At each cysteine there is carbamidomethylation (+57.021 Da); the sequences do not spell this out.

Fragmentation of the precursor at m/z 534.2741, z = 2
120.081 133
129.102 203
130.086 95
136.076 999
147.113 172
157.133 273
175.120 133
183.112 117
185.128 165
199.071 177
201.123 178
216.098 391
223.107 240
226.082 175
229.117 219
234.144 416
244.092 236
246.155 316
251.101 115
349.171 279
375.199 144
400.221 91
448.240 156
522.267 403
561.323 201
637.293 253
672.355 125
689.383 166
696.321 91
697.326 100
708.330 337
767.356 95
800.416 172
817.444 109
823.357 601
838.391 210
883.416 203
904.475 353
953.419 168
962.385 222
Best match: YSQQLVDSK (99%)
Modifications: none
Elemental formula: C46H74N12O17
Bonds covered: 8 of 8
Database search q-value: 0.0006
Measured neutral mass: 1066.534 Da
Peak identities:
  129.102 y1-H2O+
  130.086 y1-NH3+
  136.076 immonium Y
  147.113 y1+
  223.107 a2+
  234.144 y2+
  251.101 b2+
  349.171 y3+
  400.221 y7-H2O++
  448.240 y4+
  561.323 y5+
  672.355 y6-NH3+
  689.383 y6+
  800.416 y7-NH3+
  817.444 y7+
  904.475 y8+

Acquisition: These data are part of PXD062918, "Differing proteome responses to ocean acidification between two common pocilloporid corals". This sample is of Stylophora pistillata origin. Recorded for this sample: material: whole body tissue; treatment: seawater pCO2 ~480 ppm (control); time: 62 days; medium: seawater at 28 C; method: Q Exactive HF, label-free. The proteins were cleaved with trypsin. MS2 fragmentation method: HCD.